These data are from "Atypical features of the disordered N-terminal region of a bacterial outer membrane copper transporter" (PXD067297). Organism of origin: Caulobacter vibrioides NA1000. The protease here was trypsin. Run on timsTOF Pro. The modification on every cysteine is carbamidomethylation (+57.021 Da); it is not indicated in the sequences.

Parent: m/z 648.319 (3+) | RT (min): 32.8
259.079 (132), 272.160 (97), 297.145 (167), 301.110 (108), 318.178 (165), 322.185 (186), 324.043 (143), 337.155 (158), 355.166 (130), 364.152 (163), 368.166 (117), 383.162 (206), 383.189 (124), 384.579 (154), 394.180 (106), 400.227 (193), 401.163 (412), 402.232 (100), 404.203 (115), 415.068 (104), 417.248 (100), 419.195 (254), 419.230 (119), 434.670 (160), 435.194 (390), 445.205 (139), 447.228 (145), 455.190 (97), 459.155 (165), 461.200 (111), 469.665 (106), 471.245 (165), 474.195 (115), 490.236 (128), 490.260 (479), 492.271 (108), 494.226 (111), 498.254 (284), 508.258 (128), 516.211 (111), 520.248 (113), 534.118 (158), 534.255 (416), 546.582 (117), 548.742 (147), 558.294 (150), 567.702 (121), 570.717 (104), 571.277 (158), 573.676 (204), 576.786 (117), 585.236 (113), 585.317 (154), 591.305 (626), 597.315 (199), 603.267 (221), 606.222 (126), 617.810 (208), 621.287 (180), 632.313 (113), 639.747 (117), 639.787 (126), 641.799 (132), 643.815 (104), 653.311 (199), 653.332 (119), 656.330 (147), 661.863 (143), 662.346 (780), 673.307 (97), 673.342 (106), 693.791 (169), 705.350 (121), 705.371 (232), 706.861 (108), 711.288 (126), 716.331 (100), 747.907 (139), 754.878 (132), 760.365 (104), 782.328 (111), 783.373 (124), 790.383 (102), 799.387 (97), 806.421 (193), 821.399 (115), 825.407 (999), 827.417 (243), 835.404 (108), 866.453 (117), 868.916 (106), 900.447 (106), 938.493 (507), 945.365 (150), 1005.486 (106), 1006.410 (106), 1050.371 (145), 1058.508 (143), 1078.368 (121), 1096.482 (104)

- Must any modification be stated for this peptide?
  None.

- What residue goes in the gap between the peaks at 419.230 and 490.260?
  With a residue mass of 71.037, alanine (A) matches the gap of 71.030.

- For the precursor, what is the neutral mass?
  The m/z less the proton mass (1.00728), all multiplied by 3, is 1941.935 Da.

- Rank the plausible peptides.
  AEYAVSPDTAIYATATGNK, probability 99%

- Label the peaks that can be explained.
  318.178 y3; 364.152 b3; 401.163 int(SPDT); 404.203 y8-H2O(2+); 419.230 y4; 435.194 b4; 490.260 y5; 498.254 int(PDTAI); 534.255 b5; 591.305 y6; 603.267 b6-H2O; 621.287 b6; 653.311 y13-NH3(2+); 662.346 y7; 705.350 y14(2+); 754.878 y15(2+); 825.407 y8; 938.493 y9

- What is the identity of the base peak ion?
  m/z 825.407 = y8; the last 8 residues (YATATGNK), charge 1+.